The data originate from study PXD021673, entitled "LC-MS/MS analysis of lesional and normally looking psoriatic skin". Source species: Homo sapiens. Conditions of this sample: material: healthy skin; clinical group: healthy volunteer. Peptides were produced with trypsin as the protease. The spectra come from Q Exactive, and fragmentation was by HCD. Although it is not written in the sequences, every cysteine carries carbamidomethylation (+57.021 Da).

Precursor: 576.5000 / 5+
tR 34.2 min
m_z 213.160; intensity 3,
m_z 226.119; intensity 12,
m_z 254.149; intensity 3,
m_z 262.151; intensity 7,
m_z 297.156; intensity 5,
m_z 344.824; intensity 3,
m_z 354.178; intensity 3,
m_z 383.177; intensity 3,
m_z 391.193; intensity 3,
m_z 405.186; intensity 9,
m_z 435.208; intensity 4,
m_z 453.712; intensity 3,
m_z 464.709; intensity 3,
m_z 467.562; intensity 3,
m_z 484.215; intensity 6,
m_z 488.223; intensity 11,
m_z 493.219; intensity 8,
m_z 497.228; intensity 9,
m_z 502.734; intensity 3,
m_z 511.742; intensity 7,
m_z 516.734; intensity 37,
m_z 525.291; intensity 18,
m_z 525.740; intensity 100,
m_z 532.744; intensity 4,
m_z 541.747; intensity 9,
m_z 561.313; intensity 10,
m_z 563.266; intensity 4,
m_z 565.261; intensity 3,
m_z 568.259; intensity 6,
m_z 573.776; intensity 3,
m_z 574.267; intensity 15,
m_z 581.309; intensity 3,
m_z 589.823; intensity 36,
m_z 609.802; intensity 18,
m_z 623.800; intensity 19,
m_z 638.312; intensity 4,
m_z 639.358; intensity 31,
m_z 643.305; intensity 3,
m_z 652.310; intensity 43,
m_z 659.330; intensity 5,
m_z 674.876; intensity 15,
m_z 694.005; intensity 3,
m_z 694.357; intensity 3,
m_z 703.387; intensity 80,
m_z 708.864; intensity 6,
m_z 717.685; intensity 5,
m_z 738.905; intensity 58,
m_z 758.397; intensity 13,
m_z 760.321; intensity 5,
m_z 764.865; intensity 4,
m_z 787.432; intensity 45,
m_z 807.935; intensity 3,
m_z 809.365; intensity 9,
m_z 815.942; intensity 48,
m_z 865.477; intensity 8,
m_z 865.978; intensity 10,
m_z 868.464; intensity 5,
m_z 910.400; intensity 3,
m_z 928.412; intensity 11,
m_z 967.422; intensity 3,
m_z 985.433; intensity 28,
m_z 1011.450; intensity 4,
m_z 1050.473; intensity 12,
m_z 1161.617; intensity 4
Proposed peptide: HGNRGETGPSGPVGPAGAVGPRGPSGPQGIR isolated at M+2
Confidence: 90%
Mods: none
Formula: C120H194N44O39
Calculated monoisotopic mass: 2875.4550 Da
Bond coverage: 14 of 30
Protein match: Collagen alpha-2(I) chain (COL1A2, P08123)
Location: 975-1005
Precursor neutral mass: 2877.464 Da (M+2 peak)
Residues whose order the peaks leave open: H1-G8, P21-R22, G23-R31
Annotated peaks:
m_z 213.160; intensity 3; ion unassigned,
m_z 226.119; intensity 12; ion int. PQ,
m_z 254.149; intensity 3; ion int. GPV,
m_z 262.151; intensity 7; ion unassigned,
m_z 297.156; intensity 5; ion int. PAGA,
m_z 344.824; intensity 3; ion unassigned,
m_z 354.178; intensity 3; ion unassigned,
m_z 383.177; intensity 3; ion b12+++,
m_z 391.193; intensity 3; ion unassigned,
m_z 405.186; intensity 9; ion b8++,
m_z 435.208; intensity 4; ion b14+++,
m_z 453.712; intensity 3; ion b9++,
m_z 464.709; intensity 3; ion unassigned,
m_z 467.562; intensity 3; ion b15+++,
m_z 484.215; intensity 6; ion unassigned,
m_z 488.223; intensity 11; ion b10-H2O++,
m_z 493.219; intensity 8; ion unassigned,
m_z 497.228; intensity 9; ion b10++,
m_z 502.734; intensity 3; ion unassigned,
m_z 511.742; intensity 7; ion unassigned,
m_z 516.734; intensity 37; ion b11-H2O++,
m_z 525.291; intensity 18; ion y17+++,
m_z 525.740; intensity 100; ion b11++,
m_z 532.744; intensity 4; ion unassigned,
m_z 541.747; intensity 9; ion unassigned,
m_z 561.313; intensity 10; ion y11++,
m_z 563.266; intensity 4; ion unassigned,
m_z 565.261; intensity 3; ion b12-H2O++,
m_z 568.259; intensity 6; ion unassigned,
m_z 573.776; intensity 3; ion unassigned,
m_z 574.267; intensity 15; ion b12++,
m_z 581.309; intensity 3; ion y12-NH3++,
m_z 589.823; intensity 36; ion y12++,
m_z 609.802; intensity 18; ion unassigned,
m_z 623.800; intensity 19; ion b13++,
m_z 638.312; intensity 4; ion unassigned,
m_z 639.358; intensity 31; ion y13++,
m_z 643.305; intensity 3; ion b14-H2O++,
m_z 652.310; intensity 43; ion b14++,
m_z 659.330; intensity 5; ion unassigned,
m_z 674.876; intensity 15; ion y14++,
m_z 694.005; intensity 3; ion unassigned,
m_z 694.357; intensity 3; ion unassigned,
m_z 703.387; intensity 80; ion y15++,
m_z 708.864; intensity 6; ion unassigned,
m_z 717.685; intensity 5; ion unassigned,
m_z 738.905; intensity 58; ion y16++,
m_z 758.397; intensity 13; ion unassigned,
m_z 760.321; intensity 5; ion unassigned,
m_z 764.865; intensity 4; ion b17++,
m_z 787.432; intensity 45; ion y17++,
m_z 807.935; intensity 3; ion unassigned,
m_z 809.365; intensity 9; ion b8+,
m_z 815.942; intensity 48; ion y18++,
m_z 865.477; intensity 8; ion y19++,
m_z 865.978; intensity 10; ion y19++ isotope,
m_z 868.464; intensity 5; ion y9+,
m_z 910.400; intensity 3; ion unassigned,
m_z 928.412; intensity 11; ion unassigned,
m_z 967.422; intensity 3; ion unassigned,
m_z 985.433; intensity 28; ion unassigned,
m_z 1011.450; intensity 4; ion unassigned,
m_z 1050.473; intensity 12; ion b11+,
m_z 1161.617; intensity 4; ion y12-NH3+